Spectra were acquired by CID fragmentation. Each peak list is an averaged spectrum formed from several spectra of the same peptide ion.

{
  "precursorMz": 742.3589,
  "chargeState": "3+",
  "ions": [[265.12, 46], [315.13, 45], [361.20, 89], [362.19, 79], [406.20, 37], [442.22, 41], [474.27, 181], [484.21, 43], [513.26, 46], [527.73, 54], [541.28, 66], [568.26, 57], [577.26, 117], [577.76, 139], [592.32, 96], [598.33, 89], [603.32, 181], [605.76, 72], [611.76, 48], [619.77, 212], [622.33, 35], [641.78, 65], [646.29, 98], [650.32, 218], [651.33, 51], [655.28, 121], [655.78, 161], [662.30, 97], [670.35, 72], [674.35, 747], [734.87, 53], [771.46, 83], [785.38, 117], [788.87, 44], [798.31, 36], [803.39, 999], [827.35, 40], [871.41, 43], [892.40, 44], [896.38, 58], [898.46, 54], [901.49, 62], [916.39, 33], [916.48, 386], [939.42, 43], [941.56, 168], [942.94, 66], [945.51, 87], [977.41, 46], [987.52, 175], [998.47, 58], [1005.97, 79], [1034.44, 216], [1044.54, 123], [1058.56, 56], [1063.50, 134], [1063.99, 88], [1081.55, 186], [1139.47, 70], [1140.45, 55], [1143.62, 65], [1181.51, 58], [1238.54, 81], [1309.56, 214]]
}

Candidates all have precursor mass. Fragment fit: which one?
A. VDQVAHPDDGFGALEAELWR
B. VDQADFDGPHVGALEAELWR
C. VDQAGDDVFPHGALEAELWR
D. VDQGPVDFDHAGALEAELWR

Candidate A.

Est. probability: 99%
Assigned peaks: y2 = 361.20 | b4 = 442.22 | y3 = 474.27 | b5 = 513.26 | y4 = 603.32 | b12^2 = 619.77 | a6 = 622.33 | b13-H2O^2 = 646.29 | b6 = 650.32 | b6 isotope = 651.33 | b13^2 = 655.28 | b13^2 isotope = 655.78 | y5 = 674.35 | y6-H2O = 785.38 | y6 = 803.39 | y16^2 = 892.40 | y7-H2O = 898.46 | y7 = 916.48 | b9 = 977.41 | y8 = 987.52 | y18^2 = 1005.97 | b10 = 1034.44 | y9 = 1044.54 | y19^2 = 1063.50 | y19^2 isotope = 1063.99 | b11 = 1181.51 | b12 = 1238.54 | b13 = 1309.56